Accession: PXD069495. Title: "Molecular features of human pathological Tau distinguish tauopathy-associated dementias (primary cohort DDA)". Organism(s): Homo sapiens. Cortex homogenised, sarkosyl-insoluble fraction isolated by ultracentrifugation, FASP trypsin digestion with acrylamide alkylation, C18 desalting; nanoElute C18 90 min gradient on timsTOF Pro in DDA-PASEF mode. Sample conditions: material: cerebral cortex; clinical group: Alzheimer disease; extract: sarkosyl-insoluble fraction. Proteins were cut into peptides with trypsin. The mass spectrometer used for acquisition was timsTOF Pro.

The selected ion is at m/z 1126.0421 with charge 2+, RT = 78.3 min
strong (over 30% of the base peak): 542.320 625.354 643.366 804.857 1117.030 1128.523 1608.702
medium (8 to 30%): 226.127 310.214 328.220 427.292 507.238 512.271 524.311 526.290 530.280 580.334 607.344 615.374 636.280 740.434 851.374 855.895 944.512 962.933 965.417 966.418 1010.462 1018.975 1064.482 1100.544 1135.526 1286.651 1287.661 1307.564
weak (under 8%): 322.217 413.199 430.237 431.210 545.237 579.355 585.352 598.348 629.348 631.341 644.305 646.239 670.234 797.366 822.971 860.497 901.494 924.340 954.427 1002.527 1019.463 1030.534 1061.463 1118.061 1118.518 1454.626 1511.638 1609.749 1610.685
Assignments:
mz,ion
507.238,y3 +C(pam)WK
636.280,y4 +E
851.374,y6 +NT
965.417,y7 +N
1064.482,y8 +V
1135.526,y9 +A
1307.564,y11 +GD
1454.626,y12 +F
1511.638,y13 +G
1608.702,y14 +P
804.857,y14++
1018.975,y18++
328.220,b3 +LTI
427.292,b4 +V
542.320,b5 +D
643.366,b6 +T
944.512,b9 +PGF
1286.651,b13
1010.462,y18-NH3++
310.214,b3-H2O
524.311,b5-H2O
625.354,b6-H2O
615.374,a6
1117.030,prec-H2O++
413.199,int. VDTP
545.237,int. PGFGDA
966.418,y7 iso1
1287.661,b13 iso1
Putative peptide: LTIVDTPGFGDAVNNTEC(pam)WK
P(correct): 0.99
Close rivals: none
Modified residues: propionamide on C18
Precursor error: +3.1 ppm
Matched intensity: 65%
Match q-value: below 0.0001
Residues the ladder does not order: L1-T2, G10-D11, N15-T16, C18-K20